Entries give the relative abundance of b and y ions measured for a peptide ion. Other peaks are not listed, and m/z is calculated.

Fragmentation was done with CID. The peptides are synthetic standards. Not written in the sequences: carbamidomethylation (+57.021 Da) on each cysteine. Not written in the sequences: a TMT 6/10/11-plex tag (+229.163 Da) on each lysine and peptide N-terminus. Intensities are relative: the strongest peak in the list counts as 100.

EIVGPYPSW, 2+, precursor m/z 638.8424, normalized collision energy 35
205.097 / 4 <y1>
292.129 / 4 <y2>
359.213 / 1 <b1>
389.182 / 60 <y3>
472.297 / 9 <b2>
552.245 / 1 <y4>
571.365 / 35 <b3>
628.387 / 3 <b4>
649.298 / 2 <y5>
706.320 / 29 <y6>
805.388 / 7 <y7>
888.503 / 100 <b6>
1072.588 / 9 <b8>

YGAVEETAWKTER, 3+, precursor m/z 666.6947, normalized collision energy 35
304.162 / 2 <y2>
381.737 / 3 <y4(2+)>
393.234 / 12 <b1>
405.209 / 5 <y3>
450.255 / 8 <b2>
474.777 / 10 <y5(2+)>
510.295 / 8 <y6(2+)>
521.292 / 22 <b3>
560.819 / 100 <y7(2+)>
620.361 / 38 <b4>
625.341 / 66 <y8(2+)>
689.862 / 9 <y9(2+)>
739.396 / 9 <y10(2+)>
749.403 / 50 <b5>
762.467 / 9 <y4>
774.915 / 11 <y11(2+)>
797.438 / 38 <b10(2+)>
803.425 / 62 <y12(2+)>
847.961 / 18 <b11(2+)>
878.446 / 44 <b6>
912.483 / 81 <b12(2+)>
948.546 / 11 <y5>
979.493 / 9 <b7>
1019.584 / 6 <y6>
1050.531 / 12 <b8>
1120.631 / 5 <y7>
1236.610 / 2 <b9>
1249.674 / 3 <y8>
1378.716 / 3 <y9>

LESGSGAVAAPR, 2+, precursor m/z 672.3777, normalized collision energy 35
272.172 / 9 <y2>
343.209 / 36 <y3>
414.246 / 9 <y4>
472.297 / 55 <b2>
501.254 / 6 <y11(2+)>
513.314 / 5 <y5>
559.329 / 14 <b3>
584.352 / 4 <y6>
616.350 / 8 <b4>
641.373 / 15 <y7>
703.382 / 7 <b5>
728.405 / 8 <y8>
760.404 / 14 <b6>
785.426 / 23 <y9>
831.441 / 43 <b7>
872.458 / 75 <y10>
930.509 / 29 <b8>
1001.501 / 5 <y11>
1001.547 / 100 <b9>
1072.584 / 54 <b10>
1169.636 / 6 <b11>

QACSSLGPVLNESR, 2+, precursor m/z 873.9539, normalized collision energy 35
262.151 / 20 <y2>
358.229 / 64 <b1>
391.194 / 7 <y3>
429.266 / 35 <b2>
436.235 / 2 <y8(2+)>
505.237 / 21 <y4>
589.297 / 41 <b3>
618.321 / 28 <y5>
659.825 / 3 <y12(2+)>
676.329 / 37 <b4>
695.343 / 1 <y13(2+)>
717.389 / 8 <y6>
763.361 / 86 <b5>
814.442 / 55 <y7>
876.445 / 22 <b6>
933.466 / 90 <b7>
984.547 / 45 <y9>
1030.519 / 6 <b8>
1071.579 / 43 <y10>
1129.587 / 60 <b9>
1158.611 / 57 <y11>
1242.671 / 38 <b10>
1318.642 / 62 <y12>
1356.714 / 15 <b11>
1389.679 / 100 <y13>
1485.757 / 43 <b12>
1572.789 / 17 <b13>

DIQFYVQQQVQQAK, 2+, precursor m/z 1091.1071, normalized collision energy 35
345.197 / 18 <b1>
376.276 / 25 <y1>
447.313 / 8 <y2>
458.281 / 4 <b2>
529.811 / 3 <y7(2+)>
575.371 / 6 <y3>
586.340 / 8 <b3>
703.430 / 13 <y4>
724.907 / 1 <y10(2+)>
733.408 / 14 <b4>
798.441 / 2 <y11(2+)>
802.498 / 13 <y5>
862.470 / 8 <y12(2+)>
896.472 / 20 <b5>
919.012 / 5 <y13(2+)>
930.557 / 11 <y6>
995.540 / 21 <b6>
1058.616 / 100 <y7>
1123.599 / 12 <b7>
1186.674 / 17 <y8>
1251.657 / 8 <b8>
1285.743 / 13 <y9>
1379.716 / 8 <b9>
1448.806 / 18 <y10>
1478.784 / 13 <b10>
1595.874 / 8 <y11>
1606.843 / 8 <b11>
1723.933 / 6 <y12>
1734.901 / 6 <b12>
1805.938 / 11 <b13>
1837.017 / 29 <y13>

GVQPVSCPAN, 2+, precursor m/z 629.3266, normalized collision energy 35
301.151 / 53 <y3>
386.260 / 7 <b2>
461.181 / 27 <y4>
514.319 / 50 <b3>
548.213 / 36 <y5>
611.371 / 31 <b4>
647.282 / 2 <y6>
710.440 / 51 <b5>
744.334 / 37 <y7>
797.472 / 35 <b6>
872.393 / 6 <y8>
957.503 / 100 <b7>
1125.592 / 5 <b9>

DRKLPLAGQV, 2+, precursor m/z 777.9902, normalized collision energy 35
345.197 / 6 <b1>
487.287 / 1 <y5>
501.298 / 2 <b2>
534.850 / 2 <b5(2+)>
584.340 / 10 <y6>
591.392 / 17 <b6(2+)>
605.895 / 100 <y9(2+)>
626.911 / 25 <b7(2+)>
655.421 / 18 <b8(2+)>
697.424 / 6 <y7>
719.451 / 79 <b9(2+)>
858.556 / 2 <b3>
971.640 / 13 <b4>
1054.682 / 5 <y8>
1181.777 / 2 <b6>
1210.783 / 8 <y9>
1252.814 / 2 <b7>
1309.836 / 2 <b8>

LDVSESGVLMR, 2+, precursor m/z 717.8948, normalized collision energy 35
306.159 / 2 <y2>
343.254 / 18 <b1>
419.243 / 3 <y3>
458.281 / 100 <b2>
518.312 / 2 <y4>
557.350 / 19 <b3>
575.333 / 8 <y5>
644.382 / 14 <b4>
662.365 / 58 <y6>
773.424 / 36 <b5>
791.408 / 7 <y7>
860.456 / 10 <b6>
878.440 / 31 <y8>
917.478 / 28 <b7>
977.508 / 87 <y9>
1016.546 / 40 <b8>
1092.535 / 39 <y10>
1129.630 / 26 <b9>
1260.671 / 14 <b10>

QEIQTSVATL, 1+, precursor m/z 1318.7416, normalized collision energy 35
487.271 / 18 <b2>
600.355 / 22 <b3>
728.414 / 35 <b4>
829.462 / 28 <b5>
916.494 / 45 <b6>
1015.562 / 65 <b7>
1086.599 / 100 <b8>
1187.647 / 58 <b9>